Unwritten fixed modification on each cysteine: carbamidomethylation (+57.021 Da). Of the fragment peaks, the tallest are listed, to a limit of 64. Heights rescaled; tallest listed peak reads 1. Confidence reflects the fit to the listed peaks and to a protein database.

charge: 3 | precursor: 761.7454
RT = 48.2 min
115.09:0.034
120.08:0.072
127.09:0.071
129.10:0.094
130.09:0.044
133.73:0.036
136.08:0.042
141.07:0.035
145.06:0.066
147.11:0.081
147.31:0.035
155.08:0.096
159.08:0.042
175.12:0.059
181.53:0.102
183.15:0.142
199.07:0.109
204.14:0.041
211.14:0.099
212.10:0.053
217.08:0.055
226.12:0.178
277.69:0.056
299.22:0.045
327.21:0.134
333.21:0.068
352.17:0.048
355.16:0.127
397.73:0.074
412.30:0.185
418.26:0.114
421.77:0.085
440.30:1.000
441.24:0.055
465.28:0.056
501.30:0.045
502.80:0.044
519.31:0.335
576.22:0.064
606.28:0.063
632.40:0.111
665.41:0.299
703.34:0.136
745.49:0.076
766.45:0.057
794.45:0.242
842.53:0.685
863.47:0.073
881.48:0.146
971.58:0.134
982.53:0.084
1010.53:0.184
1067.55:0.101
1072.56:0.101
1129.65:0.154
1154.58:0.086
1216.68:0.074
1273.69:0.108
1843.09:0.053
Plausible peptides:
- RAVLPQESEGSGTEPLITGTLK, 0.99
Modified residues: none; Intensity explained: 82%; Backbone bonds with an ion: 15 of 21; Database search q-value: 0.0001; Protein match: Protein AMBP (Ambp, Q07456); Protein positions: 204-225; Taxon: Mus musculus; Precursor neutral mass: 2282.214 Da
Peak assignments: 129.10 [y(1)-H2O], 130.09 [y(1)-NH3], 141.07 [int GT-H2O], 145.06 [int GS], 147.11 [y(1)], 159.08 [int GT], 183.15 [int LP-CO], 199.07 [int ES-H2O], 211.14 [int LP], 217.08 [int ES], 226.12 [int PQ], 299.22 [a(3)], 327.21 [b(3)], 333.21 [b(6)++], 355.16 [int PQE], 397.73 [b(7)++], 412.30 [a(4)], 418.26 [y(4)], 421.77 [y(8)++], 440.30 [b(4)], 441.24 [int TEPL], 501.30 [y(5)-H2O], 519.31 [y(5)], 632.40 [y(6)], 665.41 [b(6)], 745.49 [y(7)], 766.45 [a(7)], 794.45 [b(7)], 842.53 [y(8)], 863.47 [b(8)-H2O], 881.48 [b(8)], 971.58 [y(9)], 982.53 [a(9)], 1010.53 [b(9)], 1067.55 [b(10)], 1129.65 [y(11)], 1154.58 [b(11)], 1216.68 [y(12)], 1273.69 [y(13)]

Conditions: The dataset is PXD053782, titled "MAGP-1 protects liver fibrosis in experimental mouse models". The sample was taken from Mus musculus. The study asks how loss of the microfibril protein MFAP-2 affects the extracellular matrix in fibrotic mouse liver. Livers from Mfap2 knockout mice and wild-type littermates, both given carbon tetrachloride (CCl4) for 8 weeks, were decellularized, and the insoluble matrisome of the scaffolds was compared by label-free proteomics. The sample: material: liver extracellular matrix scaffold; genotype: wild type (Mfap2+/+ littermate); treatment: carbon tetrachloride (CCl4) injection; time: 8 weeks of CCl4; extract: decellularized insoluble matrix, in-solution digest. Digested with trypsin. The instrument was LTQ Orbitrap Elite, and the fragmentation method was HCD.